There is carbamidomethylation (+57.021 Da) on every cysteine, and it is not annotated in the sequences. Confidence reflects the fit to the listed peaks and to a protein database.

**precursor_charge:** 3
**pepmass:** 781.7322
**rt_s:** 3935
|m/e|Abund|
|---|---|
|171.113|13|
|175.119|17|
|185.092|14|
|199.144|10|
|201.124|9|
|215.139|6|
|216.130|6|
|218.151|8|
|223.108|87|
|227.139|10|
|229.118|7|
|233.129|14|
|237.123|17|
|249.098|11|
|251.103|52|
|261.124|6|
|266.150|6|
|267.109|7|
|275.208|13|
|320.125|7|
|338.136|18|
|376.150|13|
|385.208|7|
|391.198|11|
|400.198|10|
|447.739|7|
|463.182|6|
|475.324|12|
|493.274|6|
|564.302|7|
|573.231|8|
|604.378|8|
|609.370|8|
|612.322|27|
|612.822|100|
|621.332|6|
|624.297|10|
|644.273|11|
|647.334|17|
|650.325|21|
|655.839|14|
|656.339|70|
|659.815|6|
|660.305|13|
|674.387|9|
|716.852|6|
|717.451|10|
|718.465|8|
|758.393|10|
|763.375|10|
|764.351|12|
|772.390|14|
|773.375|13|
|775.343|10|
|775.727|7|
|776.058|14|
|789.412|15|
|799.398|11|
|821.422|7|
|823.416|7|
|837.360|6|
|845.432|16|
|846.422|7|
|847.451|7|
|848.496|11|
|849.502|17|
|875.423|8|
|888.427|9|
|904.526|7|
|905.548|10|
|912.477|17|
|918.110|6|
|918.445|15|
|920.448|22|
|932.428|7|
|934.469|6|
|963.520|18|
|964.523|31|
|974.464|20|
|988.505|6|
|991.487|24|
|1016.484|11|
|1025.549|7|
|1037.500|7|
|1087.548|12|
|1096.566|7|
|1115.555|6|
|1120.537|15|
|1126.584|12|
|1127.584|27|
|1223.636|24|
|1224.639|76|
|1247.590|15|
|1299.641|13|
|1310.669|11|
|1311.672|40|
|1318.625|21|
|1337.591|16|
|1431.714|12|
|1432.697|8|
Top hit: [Acetyl]-KVDGQQTIIACIESHQFQAK (very likely, 90%)
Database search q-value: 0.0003
Observed mass: 2342.175 Da
Stretches of unproven order: G4-Q6, F17-Q18, A19-K20
Fragment assignments: {"171.113": "b1", "201.124": "y2-NH3", "218.151": "y2", "385.208": "b3", "391.198": "b7-H2O++", "400.198": "b7++", "447.739": "b8-H2O++", "493.274": "y4", "621.332": "y5", "624.297": "y10++", "659.815": "y11++", "758.393": "y6", "775.727": "precursor-H2O+++", "776.058": "precursor-NH3+++", "799.398": "b7", "823.416": "y14++", "845.432": "y7", "912.477": "b8", "974.464": "y8", "1025.549": "b9", "1037.500": "y18++", "1087.548": "y9", "1247.590": "y10", "1318.625": "y11", "1431.714": "y12"}

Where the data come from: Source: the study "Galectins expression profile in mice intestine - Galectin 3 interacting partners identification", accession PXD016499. Sampled organism(s): Mus musculus. Experimental condition: strain: C57BL/6; material: jejunum enterocytes. Protease for the digest: trypsin. MS/MS fragmentation: HCD.